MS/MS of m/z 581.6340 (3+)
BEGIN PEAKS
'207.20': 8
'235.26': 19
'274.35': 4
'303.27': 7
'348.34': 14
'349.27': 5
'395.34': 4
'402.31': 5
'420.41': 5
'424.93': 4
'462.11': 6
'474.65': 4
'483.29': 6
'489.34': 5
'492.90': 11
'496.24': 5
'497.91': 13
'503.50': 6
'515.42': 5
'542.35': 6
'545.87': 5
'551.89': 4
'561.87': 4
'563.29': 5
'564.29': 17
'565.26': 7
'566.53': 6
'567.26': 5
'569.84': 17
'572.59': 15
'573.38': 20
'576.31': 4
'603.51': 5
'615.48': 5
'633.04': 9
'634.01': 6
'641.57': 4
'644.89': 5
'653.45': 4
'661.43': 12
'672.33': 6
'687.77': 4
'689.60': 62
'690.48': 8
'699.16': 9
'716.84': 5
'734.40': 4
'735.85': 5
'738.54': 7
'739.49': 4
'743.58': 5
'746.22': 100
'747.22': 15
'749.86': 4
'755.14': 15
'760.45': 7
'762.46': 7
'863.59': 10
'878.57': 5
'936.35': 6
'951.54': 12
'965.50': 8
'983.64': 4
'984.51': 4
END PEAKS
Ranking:
  AYIIEAVSGTYIDEAK (good)
Mods: none; Precursor mass error: +1.6 ppm; Bonds covered: 6 of 15; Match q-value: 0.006
Matched peaks:
BEGIN PEAKS
'207.20': 8 [a2]
'235.26': 19 [b2]
'274.35': 4 [none]
'303.27': 7 [none]
'348.34': 14 [b3]
'349.27': 5 [none]
'395.34': 4 [none]
'402.31': 5 [none]
'420.41': 5 [none]
'424.93': 4 [none]
'462.11': 6 [none]
'474.65': 4 [none]
'483.29': 6 [none]
'489.34': 5 [none]
'492.90': 11 [none]
'496.24': 5 [none]
'497.91': 13 [none]
'503.50': 6 [none]
'515.42': 5 [none]
'542.35': 6 [none]
'545.87': 5 [none]
'551.89': 4 [none]
'561.87': 4 [none]
'563.29': 5 [none]
'564.29': 17 [none]
'565.26': 7 [none]
'566.53': 6 [none]
'567.26': 5 [none]
'569.84': 17 [none]
'572.59': 15 [none]
'573.38': 20 [none]
'576.31': 4 [none]
'603.51': 5 [none]
'615.48': 5 [none]
'633.04': 9 [none]
'634.01': 6 [none]
'641.57': 4 [none]
'644.89': 5 [none]
'653.45': 4 [none]
'661.43': 12 [b6]
'672.33': 6 [none]
'687.77': 4 [none]
'689.60': 62 [y13-H2O++]
'690.48': 8 [none]
'699.16': 9 [b13++]
'716.84': 5 [none]
'734.40': 4 [none]
'735.85': 5 [none]
'738.54': 7 [y6]
'739.49': 4 [y6 isotope]
'743.58': 5 [none]
'746.22': 100 [y14-H2O++]
'747.22': 15 [none]
'749.86': 4 [none]
'755.14': 15 [y14++]
'760.45': 7 [b7]
'762.46': 7 [none]
'863.59': 10 [none]
'878.57': 5 [none]
'936.35': 6 [none]
'951.54': 12 [none]
'965.50': 8 [none]
'983.64': 4 [y9]
'984.51': 4 [none]
END PEAKS

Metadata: Species listed for the study: Bathymodiolus thermophilus and Bathymodiolus azoricus. Recorded for this sample: material: gill tissue. The sample was digested using trypsin. MS2 resolution: low (0.5 m/z tolerance).